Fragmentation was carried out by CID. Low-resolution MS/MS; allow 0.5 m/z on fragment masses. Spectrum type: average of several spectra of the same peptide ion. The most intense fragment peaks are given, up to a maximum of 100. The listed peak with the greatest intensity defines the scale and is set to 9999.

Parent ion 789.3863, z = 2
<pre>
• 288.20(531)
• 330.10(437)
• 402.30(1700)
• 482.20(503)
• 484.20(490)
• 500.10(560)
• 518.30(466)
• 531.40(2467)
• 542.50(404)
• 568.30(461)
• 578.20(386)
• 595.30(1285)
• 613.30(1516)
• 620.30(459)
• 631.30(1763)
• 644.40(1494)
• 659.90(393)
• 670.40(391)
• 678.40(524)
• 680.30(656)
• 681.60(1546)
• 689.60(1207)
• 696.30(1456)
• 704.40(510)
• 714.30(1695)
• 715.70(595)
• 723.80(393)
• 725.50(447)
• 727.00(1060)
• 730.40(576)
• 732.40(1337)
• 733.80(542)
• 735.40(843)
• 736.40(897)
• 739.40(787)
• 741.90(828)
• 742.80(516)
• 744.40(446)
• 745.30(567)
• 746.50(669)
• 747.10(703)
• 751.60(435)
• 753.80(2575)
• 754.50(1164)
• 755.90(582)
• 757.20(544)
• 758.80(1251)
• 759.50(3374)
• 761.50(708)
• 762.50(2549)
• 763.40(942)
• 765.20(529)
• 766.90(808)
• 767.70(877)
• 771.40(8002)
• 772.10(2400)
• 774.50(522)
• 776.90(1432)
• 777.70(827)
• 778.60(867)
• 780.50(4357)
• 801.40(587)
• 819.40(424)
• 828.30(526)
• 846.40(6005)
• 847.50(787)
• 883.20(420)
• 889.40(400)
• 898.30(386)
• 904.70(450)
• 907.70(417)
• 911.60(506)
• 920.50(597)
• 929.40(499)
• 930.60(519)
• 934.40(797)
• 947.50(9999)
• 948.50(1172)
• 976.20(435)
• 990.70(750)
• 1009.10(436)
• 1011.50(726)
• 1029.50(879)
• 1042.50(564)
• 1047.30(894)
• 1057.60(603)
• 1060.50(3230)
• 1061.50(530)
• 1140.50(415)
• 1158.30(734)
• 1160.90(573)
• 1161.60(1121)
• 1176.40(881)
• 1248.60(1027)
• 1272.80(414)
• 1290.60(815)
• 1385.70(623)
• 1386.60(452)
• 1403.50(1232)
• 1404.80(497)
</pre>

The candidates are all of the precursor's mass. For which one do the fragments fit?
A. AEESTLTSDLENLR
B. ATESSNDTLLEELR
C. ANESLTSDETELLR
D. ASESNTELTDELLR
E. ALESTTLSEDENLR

Option A, AEESTLTSDLENLR. Matching the b and y ions to the spectrum gives 22 for A, 7 for B, 9 for C, 5 for D and 8 for E.

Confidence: firm, 99%
Interpreted peaks: 288.20 -> y2, 402.30 -> y3, 531.40 -> y4, 644.40 -> y5, 759.50 -> y6, 846.40 -> y7, 947.50 -> y8, 1060.50 -> y9, 1161.60 -> y10, 1248.60 -> y11, 689.60 -> y12^2, 753.80 -> y13^2, 330.10 -> b3, 518.30 -> b5, 631.30 -> b6, 732.40 -> b7, 819.40 -> b8, 934.40 -> b9, 1176.40 -> b11, 1290.60 -> b12, 929.40 -> y8-18, 1042.50 -> y9-18, 613.30 -> b6-18, 714.30 -> b7-18, 801.40 -> b8-18, 1029.50 -> b10-18, 1385.70 -> b13-18, 704.40 -> a7, 780.50 -> p-18^2, 847.50 -> y7 13C, 948.50 -> y8 13C, 1061.50 -> y9 13C